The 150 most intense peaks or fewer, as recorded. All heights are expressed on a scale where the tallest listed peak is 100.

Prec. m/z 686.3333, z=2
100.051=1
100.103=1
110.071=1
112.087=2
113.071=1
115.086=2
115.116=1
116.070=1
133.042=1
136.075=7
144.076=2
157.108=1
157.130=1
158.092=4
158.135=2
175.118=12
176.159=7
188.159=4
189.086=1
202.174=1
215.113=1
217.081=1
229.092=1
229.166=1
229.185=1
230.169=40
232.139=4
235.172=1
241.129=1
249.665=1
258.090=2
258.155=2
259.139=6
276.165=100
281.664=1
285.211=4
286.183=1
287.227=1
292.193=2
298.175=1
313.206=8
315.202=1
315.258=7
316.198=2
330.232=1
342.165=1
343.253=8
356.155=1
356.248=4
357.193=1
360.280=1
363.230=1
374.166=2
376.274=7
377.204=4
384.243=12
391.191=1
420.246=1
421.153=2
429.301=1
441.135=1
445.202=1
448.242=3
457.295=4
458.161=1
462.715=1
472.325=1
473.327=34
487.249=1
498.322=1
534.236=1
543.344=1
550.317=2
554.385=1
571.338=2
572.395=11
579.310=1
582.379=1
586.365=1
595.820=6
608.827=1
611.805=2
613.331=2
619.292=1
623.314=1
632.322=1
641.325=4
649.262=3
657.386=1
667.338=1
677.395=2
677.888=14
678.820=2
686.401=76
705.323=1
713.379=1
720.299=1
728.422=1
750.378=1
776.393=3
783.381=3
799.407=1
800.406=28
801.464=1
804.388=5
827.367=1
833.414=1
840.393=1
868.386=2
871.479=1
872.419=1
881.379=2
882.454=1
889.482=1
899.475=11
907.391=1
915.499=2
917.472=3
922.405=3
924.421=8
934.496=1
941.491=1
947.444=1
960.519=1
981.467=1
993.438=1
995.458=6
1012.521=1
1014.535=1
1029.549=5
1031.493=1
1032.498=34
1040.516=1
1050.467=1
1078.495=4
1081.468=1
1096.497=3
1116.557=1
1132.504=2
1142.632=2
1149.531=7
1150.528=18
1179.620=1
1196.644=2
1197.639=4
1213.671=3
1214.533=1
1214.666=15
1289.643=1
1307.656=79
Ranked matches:
1) [+229.1629]-M[+15.9949]APC[+57.0215]YLDTR (near certain, 99%)
Modified residues: a TMT 6/10/11-plex tag on the N-terminus, oxidation on M1 and carbamidomethylation on C4
Mass error: -0.4 ppm
Matched intensity: 37%
Bonds covered: 8 of 8
From protein: Uncharacterized protein (NEMVEDRAFT_v1g112718, A7SBZ0)
Residues: 61-69
Observed mass: 1370.652 Da
Residues whose order the peaks leave open: none
Peak annotations: 112.087 [immonium R-NH3]; 133.042 [immonium C(cam)]; 136.075 [immonium Y]; 157.108 [y1-H2O]; 158.092 [y1-NH3]; 175.118 [y1]; 230.169 [intact tag]; 258.155 [y2-H2O]; 259.139 [y2-NH3]; 276.165 [y2]; 374.166 [y3-NH3]; 377.204 [b1]; 384.243 [b2-CH4SO]; 391.191 [y3]; 420.246 [a2]; 421.153 [int PC[+57.0215]Y]; 448.242 [b2]; 462.715 [y7 2+]; 487.249 [y4-NH3]; 534.236 [int PC[+57.0215]YL]; 641.325 [b4-CH4SO]; 649.262 [int PC[+57.0215]YLD]; 667.338 [y5]; 705.323 [b4]; 804.388 [b5-CH4SO]; 827.367 [y6]; 840.393 [a5]; 868.386 [b5]; 907.391 [y7-NH3]; 917.472 [b6-CH4SO]; 924.421 [y7]; 981.467 [b6]; 995.458 [y8]; 1032.498 [b7-CH4SO]; 1078.495 [b7-H2O]; 1096.497 [b7]

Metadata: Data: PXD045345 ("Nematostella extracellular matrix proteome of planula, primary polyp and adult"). The analysed material came from Nematostella vectensis. Sample conditions: material: decellularized mesoglea (extracellular matrix). Proteins were cut into peptides with trypsin. The spectra were recorded on Q Exactive.